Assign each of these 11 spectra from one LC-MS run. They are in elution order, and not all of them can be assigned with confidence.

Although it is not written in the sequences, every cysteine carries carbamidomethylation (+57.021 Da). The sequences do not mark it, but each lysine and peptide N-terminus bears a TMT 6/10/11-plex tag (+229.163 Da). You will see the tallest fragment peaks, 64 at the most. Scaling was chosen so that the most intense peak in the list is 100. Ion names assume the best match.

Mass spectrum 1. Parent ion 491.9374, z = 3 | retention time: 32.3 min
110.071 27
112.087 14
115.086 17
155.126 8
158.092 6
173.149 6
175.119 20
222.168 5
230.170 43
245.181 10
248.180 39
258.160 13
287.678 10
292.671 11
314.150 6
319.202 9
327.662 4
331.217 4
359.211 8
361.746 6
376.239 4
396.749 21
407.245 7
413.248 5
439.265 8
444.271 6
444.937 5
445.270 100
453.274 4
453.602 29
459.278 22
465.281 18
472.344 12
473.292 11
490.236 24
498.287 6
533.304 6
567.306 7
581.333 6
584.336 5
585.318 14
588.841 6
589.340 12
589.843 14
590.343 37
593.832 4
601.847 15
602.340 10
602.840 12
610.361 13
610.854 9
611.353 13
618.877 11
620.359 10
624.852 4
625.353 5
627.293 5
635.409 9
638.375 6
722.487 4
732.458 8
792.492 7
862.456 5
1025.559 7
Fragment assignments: 112.087 = immonium R-NH3; 158.092 = y1-NH3; 175.119 = y1; 230.170 = whole tag; 258.160 = b2++; 292.671 = b3-H3PO4++; 331.217 = a1; 359.211 = b1; 396.749 = y4++; 459.278 = parent-H3PO4+++; 498.287 = b2-NH3; 584.336 = b3-H3PO4; 792.492 = y4
Peptide call: ERS[Phospho]PYKR
How sure: 95%
Matched intensity: 22%; Measured neutral mass: 1472.790 Da

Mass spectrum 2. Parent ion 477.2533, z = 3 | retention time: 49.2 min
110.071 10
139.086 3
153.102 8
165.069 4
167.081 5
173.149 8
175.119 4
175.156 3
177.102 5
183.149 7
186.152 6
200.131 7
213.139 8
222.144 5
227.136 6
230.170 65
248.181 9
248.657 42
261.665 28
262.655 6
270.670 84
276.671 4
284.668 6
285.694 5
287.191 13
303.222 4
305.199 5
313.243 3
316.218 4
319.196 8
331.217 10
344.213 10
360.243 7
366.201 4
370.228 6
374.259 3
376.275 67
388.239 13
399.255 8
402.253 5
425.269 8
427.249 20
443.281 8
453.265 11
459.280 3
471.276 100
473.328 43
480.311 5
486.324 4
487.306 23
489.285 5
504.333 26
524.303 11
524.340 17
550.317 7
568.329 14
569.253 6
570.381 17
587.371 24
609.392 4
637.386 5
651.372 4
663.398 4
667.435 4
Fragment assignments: 230.170 = whole tag; 287.191 = b1; 360.243 = a2; 370.228 = b2-H2O; 376.275 = y1; 388.239 = b2; 471.276 = b3-H3PO4; 486.324 = y2-H2O; 487.306 = y2-NH3; 504.333 = y2; 568.329 = b4-H3PO4; 569.253 = b3; 587.371 = y3-CH4SO; 651.372 = y3
Peptide call: GTT[Phospho]PLM[Oxidation]QK
How sure: 90%
Matched intensity: 42%; Measured neutral mass: 1428.738 Da

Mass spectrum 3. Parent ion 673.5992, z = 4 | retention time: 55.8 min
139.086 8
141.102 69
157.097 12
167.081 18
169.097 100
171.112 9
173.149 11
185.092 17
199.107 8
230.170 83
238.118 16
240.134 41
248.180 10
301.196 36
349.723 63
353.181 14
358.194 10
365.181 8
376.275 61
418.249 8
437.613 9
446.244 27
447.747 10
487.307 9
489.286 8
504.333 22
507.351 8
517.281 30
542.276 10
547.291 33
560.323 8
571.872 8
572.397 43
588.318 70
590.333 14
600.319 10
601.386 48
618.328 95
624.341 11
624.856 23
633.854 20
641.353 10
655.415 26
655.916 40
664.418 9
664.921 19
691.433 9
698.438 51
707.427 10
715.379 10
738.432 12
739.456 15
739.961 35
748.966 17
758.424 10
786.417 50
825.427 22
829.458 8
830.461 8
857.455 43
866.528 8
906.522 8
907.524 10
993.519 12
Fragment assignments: 230.170 = whole tag; 240.134 = int AAP; 301.196 = y3++; 349.723 = y4++; 353.181 = int PAPS; 376.275 = y1; 418.249 = a2; 446.244 = b2; 487.307 = y2-NH3; 489.286 = a3; 504.333 = y2; 517.281 = b3; 560.323 = a4; 588.318 = b4; 601.386 = y3; 624.856 = y10++; 698.438 = y4; 825.427 = b7-H3PO4; 866.528 = y6; 993.519 = b9-H3PO4
Peptide call: ESAAPAS[Phospho]PAPSPAPSPTPAPPQK
How sure: 90%
Also possible: ESAAPASPAPS[Phospho]PAPSPTPAPPQK - 5%
Same sequence; the site is what is uncertain.
Matched intensity: 41%; Measured neutral mass: 2690.368 Da

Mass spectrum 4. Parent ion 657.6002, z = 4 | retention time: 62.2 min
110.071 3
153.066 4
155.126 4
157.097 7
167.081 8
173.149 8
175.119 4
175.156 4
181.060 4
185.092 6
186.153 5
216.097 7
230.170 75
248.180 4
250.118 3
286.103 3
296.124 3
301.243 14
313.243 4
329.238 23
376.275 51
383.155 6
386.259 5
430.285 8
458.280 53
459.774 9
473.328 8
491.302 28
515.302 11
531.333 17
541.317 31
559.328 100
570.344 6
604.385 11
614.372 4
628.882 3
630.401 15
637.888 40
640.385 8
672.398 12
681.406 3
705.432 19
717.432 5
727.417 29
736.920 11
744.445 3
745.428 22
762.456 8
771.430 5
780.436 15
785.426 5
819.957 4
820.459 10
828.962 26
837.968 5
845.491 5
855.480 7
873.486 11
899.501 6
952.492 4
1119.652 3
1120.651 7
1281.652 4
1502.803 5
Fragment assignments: 157.097 = int PS-CO; 167.081 = int PS-H2O; 185.092 = int PS; 216.097 = int SQ; 230.170 = whole tag; 301.243 = a1; 329.238 = b1; 376.275 = y1; 430.285 = a2; 458.280 = b2; 491.302 = y2; 531.333 = a3; 541.317 = b3-H2O; 559.328 = b3; 570.344 = int PKD; 604.385 = y3; 628.882 = y7-H2O++; 637.888 = y7++; 640.385 = b4-H2O; 672.398 = y8-H3PO4++; 705.432 = y4; 717.432 = a5; 727.417 = b5-H2O; 736.920 = y9-H3PO4++; 745.428 = b5; 780.436 = y10-H3PO4++; 820.459 = y5; 828.962 = y11-H3PO4++; 845.491 = a6; 855.480 = b6-H2O; 873.486 = b6; 899.501 = int PKDTID
Peptide call: VETVSQPSES[Phospho]PKDTIDK
How sure: 95%
Matched intensity: 80%; Measured neutral mass: 2626.372 Da

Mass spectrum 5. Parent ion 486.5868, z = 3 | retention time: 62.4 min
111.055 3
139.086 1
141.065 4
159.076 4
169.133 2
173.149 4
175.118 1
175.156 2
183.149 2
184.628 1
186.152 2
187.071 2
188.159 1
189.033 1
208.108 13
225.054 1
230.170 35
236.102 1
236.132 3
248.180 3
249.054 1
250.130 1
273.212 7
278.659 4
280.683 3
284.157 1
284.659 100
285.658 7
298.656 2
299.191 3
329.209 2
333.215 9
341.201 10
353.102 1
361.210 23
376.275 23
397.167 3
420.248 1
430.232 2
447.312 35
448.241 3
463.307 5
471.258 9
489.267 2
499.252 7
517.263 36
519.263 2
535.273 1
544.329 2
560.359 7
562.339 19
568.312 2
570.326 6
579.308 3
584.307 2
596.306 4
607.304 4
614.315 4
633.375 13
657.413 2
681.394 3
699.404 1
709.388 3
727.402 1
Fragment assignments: 230.170 = whole tag; 333.215 = a1; 361.210 = b1; 376.275 = y1; 420.248 = a2; 430.232 = b2-H2O; 447.312 = y2; 448.241 = b2; 517.263 = b3-H3PO4; 544.329 = y3-H2O; 562.339 = y3; 614.315 = b4-H3PO4; 633.375 = y4; 727.402 = b5-H3PO4
Peptide call: MSS[Phospho]PLADAK
How sure: 98%
Matched intensity: 44%; Measured neutral mass: 1456.739 Da

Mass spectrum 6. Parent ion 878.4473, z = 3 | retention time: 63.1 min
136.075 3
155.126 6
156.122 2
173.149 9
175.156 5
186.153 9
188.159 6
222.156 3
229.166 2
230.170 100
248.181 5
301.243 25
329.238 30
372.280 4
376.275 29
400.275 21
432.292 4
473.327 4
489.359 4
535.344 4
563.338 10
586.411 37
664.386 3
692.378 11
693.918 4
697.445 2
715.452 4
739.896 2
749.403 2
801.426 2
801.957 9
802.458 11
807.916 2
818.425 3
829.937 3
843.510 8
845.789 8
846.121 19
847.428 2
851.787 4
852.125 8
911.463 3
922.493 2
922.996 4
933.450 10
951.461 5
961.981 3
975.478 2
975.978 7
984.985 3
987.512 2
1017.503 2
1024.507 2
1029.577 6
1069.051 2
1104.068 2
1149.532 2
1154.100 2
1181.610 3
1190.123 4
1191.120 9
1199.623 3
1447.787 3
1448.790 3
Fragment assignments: 136.075 = immonium Y; 230.170 = whole tag; 301.243 = a1; 329.238 = b1; 372.280 = a2; 376.275 = y1; 400.275 = b2; 489.359 = y2; 535.344 = a3; 563.338 = b3; 586.411 = y3; 664.386 = a4; 692.378 = b4; 693.918 = y9++; 697.445 = y4-H2O; 715.452 = y4; 749.403 = b5; 801.957 = y11++; 802.458 = y11++ 13C; 818.425 = b6-H3PO4; 843.510 = y6; 845.789 = parent-H3PO4+++; 846.121 = parent-H3PO4+++ 13C; 922.493 = y14-H3PO4++; 922.996 = y14-H3PO4++ 13C; 933.450 = b7-H3PO4; 975.478 = b15-H3PO4++; 1029.577 = y8; 1104.068 = y17-H3PO4++; 1149.532 = b9-H3PO4
Peptide call: VAYEGS[Phospho]DSEKGEGAEPLK
How sure: 75%
Also possible: VAYEGSDS[Phospho]EKGEGAEPLK - 20%
Same sequence; the site is what is uncertain.
Measured neutral mass: 2632.320 Da

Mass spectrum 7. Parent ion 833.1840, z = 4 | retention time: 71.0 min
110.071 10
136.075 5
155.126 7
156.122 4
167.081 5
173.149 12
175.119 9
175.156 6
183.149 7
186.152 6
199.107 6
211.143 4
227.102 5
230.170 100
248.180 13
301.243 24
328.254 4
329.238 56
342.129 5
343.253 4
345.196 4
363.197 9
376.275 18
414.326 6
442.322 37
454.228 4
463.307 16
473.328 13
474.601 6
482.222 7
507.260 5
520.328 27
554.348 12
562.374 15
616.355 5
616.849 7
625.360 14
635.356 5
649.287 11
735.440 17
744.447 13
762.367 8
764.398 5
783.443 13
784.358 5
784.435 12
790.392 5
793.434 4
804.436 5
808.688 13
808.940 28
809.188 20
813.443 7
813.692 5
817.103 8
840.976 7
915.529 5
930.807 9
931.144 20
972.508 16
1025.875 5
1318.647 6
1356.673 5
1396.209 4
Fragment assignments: 230.170 = whole tag; 301.243 = a1; 329.238 = b1; 342.129 = int PED; 376.275 = y1; 414.326 = a2; 442.322 = b2; 463.307 = y2; 520.328 = y3; 616.355 = y7-H2O++; 616.849 = y7-NH3++; 625.360 = y7++; 635.356 = y4; 764.398 = y5; 783.443 = b5; 808.688 = parent-H3PO4++++; 808.940 = parent-H3PO4++++ 13C; 809.188 = parent-H3PO4++++ 13C2
Peptide call: VIPEDAS[Phospho]ESEEKLDQKEDGSK
How sure: 50%
Also possible: VIPEDASES[Phospho]EEKLDQKEDGSK - 35%
Same sequence; the site is what is uncertain.
Measured neutral mass: 3328.707 Da

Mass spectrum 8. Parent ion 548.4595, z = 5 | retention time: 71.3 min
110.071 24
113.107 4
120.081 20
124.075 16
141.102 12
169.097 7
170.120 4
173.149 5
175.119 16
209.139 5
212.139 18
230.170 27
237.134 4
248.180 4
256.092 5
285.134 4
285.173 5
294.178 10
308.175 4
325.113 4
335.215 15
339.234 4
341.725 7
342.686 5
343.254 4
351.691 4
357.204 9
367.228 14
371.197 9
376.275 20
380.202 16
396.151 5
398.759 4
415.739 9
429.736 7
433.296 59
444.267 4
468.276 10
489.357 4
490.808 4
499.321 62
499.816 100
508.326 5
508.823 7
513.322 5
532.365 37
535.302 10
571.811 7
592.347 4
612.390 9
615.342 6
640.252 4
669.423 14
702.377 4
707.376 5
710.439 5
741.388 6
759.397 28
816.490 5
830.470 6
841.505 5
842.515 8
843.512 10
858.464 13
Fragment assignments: 110.071 = immonium H; 120.081 = immonium F; 209.139 = int HV-CO; 230.170 = whole tag; 237.134 = int HV; 285.134 = int FH; 308.175 = b3++; 335.215 = y4++; 339.234 = a1; 342.686 = b4-H2O++; 351.691 = b4++; 367.228 = b1; 371.197 = b5-H2O++; 376.275 = y1; 380.202 = b5++; 429.736 = b6++; 433.296 = y2; 444.267 = y6++; 468.276 = b2; 532.365 = y3; 571.811 = y9-H3PO4++; 615.342 = b3; 669.423 = y4; 702.377 = b4; 741.388 = b5-H2O; 759.397 = b5; 816.490 = y5; 830.470 = a6; 858.464 = b6
Peptide call: HTFSGVASVESS[Phospho]S[Phospho]GEAFHVGK
How sure: 30%
Also possible: HTFSGVAS[Phospho]VESSS[Phospho]GEAFHVGK - 30%; HTFSGVASVES[Phospho]SS[Phospho]GEAFHVGK - 20%; HTFSGVAS[Phospho]VES[Phospho]SSGEAFHVGK - 5%
Same sequence; the site is what is uncertain.
Measured neutral mass: 2737.261 Da

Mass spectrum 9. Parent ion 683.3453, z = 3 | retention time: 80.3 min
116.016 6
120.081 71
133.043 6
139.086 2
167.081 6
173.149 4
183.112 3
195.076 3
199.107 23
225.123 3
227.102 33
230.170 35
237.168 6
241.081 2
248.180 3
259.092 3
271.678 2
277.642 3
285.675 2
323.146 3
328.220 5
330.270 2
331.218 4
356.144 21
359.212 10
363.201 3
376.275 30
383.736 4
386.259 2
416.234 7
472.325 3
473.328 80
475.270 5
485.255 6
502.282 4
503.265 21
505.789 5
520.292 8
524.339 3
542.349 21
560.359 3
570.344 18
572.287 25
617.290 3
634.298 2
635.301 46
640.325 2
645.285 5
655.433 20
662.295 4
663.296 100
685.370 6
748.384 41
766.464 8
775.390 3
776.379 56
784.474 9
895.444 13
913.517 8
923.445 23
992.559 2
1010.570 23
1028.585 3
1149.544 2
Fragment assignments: 230.170 = whole tag; 237.168 = y2++; 331.218 = a1; 359.212 = b1; 376.275 = y1; 473.328 = y2
Peptide call: EEEKS[Phospho]PVS[Phospho]APK
How sure: 55%
Also possible: EEEKS[Phospho]PVAS[Phospho]PK - 25%
Two adjacent residues could be the other way round.
Measured neutral mass: 2047.014 Da

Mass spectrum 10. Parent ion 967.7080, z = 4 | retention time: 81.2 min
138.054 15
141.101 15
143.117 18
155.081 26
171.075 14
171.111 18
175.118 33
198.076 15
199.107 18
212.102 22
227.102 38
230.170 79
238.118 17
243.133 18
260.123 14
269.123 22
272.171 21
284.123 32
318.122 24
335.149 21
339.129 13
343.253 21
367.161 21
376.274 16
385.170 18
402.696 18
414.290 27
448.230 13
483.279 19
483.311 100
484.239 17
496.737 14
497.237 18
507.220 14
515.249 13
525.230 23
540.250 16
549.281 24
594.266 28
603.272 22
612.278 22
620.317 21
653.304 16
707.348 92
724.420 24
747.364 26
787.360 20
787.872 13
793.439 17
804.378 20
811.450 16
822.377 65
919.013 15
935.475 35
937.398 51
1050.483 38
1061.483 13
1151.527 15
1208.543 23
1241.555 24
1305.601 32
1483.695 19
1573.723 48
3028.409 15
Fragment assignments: 143.117 = int GL-CO; 155.081 = int PG; 171.111 = int GL; 175.118 = y1; 199.107 = int PE-CO; 212.102 = int PGG; 227.102 = int PE; 230.170 = whole tag; 243.133 = int LE; 260.123 = int TSA; 269.123 = int PGGG; 284.123 = int PEG; 318.122 = y2-NH3; 335.149 = y2; 343.253 = b1; 385.170 = int PEGT; 414.290 = b2; 448.230 = y3; 483.311 = b3-H3PO4; 484.239 = int PGTLD; 549.281 = y4; 620.317 = y5; 653.304 = y12++; 707.348 = y6; 724.420 = b6-H3PO4; 747.364 = b5-H2O; 787.360 = y16++; 804.378 = b6-H2O; 811.450 = b7-H3PO4; 822.377 = y7; 937.398 = y8; 1050.483 = y9; 1151.527 = y10; 1208.543 = y11; 1241.555 = b11; 1305.601 = y12; 1483.695 = b13; 1573.723 = y16; 3028.409 = b31-H2O
Peptide call: LAS[Phospho]PSGSTSSGLEVVAPEGTSAPGGGPGTLDDSATICR
How sure: 99%
Matched intensity: 72%; Measured neutral mass: 3866.803 Da

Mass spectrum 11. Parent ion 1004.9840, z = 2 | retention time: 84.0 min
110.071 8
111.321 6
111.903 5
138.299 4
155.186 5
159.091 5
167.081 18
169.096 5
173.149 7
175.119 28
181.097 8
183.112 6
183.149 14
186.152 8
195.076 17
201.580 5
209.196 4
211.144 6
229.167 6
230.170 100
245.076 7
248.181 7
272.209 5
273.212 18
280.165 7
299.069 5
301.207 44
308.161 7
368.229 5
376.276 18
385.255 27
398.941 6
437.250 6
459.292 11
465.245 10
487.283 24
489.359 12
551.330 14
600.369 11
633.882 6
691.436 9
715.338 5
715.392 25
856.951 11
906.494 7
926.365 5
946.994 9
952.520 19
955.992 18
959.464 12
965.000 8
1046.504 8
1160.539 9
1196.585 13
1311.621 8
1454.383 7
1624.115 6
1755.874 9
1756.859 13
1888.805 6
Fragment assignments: 159.091 = immonium W; 175.119 = y1; 183.149 = int PL-CO; 211.144 = int PL; 230.170 = whole tag; 245.076 = int DE; 273.212 = a1; 301.207 = b1; 368.229 = y3-NH3; 385.255 = y3; 459.292 = a2; 487.283 = b2; 551.330 = y5-H3PO4; 600.369 = b3; 715.392 = b4; 952.520 = y9-H3PO4; 955.992 = parent-H3PO4++; 959.464 = b6; 1046.504 = b7; 1160.539 = b8; 1196.585 = y11-H3PO4; 1311.621 = y12-H3PO4
Peptide call: AWLDEDSNLSPS[Phospho]PLR
How sure: 85%
Also possible: AWLDEDSNLS[Phospho]PSPLR - 10%
Same sequence; the site is what is uncertain.
Matched intensity: 59%; Measured neutral mass: 2007.953 Da

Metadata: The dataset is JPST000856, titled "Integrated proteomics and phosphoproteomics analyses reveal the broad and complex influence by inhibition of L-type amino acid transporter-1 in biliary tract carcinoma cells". Species of origin: Homo sapiens. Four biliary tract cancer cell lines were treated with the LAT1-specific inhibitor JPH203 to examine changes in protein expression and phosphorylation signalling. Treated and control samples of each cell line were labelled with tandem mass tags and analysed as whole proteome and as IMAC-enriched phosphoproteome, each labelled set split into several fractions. Sample conditions: strain: HuCCT1; material: biliary tract cancer cells; extract: IMAC phosphopeptide enrichment. Peptides were produced with trypsin as the protease. The measurements were made on Q Exactive.